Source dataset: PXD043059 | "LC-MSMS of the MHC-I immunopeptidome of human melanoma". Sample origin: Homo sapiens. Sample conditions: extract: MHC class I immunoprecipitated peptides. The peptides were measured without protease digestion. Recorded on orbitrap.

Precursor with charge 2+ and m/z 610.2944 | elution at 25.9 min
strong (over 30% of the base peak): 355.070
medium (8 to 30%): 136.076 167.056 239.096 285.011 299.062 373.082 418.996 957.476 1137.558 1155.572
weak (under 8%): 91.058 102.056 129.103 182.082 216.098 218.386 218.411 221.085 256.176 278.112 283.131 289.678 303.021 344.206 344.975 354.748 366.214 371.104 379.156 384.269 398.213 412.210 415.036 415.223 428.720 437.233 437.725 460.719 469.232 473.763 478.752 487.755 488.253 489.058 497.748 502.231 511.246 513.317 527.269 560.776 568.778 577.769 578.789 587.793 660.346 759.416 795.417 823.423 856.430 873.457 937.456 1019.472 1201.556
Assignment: RVKEM[+15.9949]YNTY (fairly high)
Modified residues: oxidation on M5; Elemental formula: C53H82N14O17S; Calculated monoisotopic mass: 1218.5703 Da; Share of listed intensity explained: 16%; From protein: Protein phosphatase EYA2 (EYA2, O00167); Protein positions: 386-394; Stretches of unproven order: R1-V2
Fragment matches: 136.076 -> Imm-Y; 283.131 -> y2; 182.082 -> y1; 469.232 -> b7^2; 511.246 -> b8-NH3^2; 759.416 -> b6-CH4SO; 823.423 -> b6; 937.456 -> b7; 873.457 -> b7-CH4SO; 412.210 -> b6^2; 384.269 -> b3; 460.719 -> b7-NH3^2; 795.417 -> a6; 660.346 -> b5; 513.317 -> b4; 256.176 -> b2; 379.156 -> y3-H2O; 102.056 -> Imm-E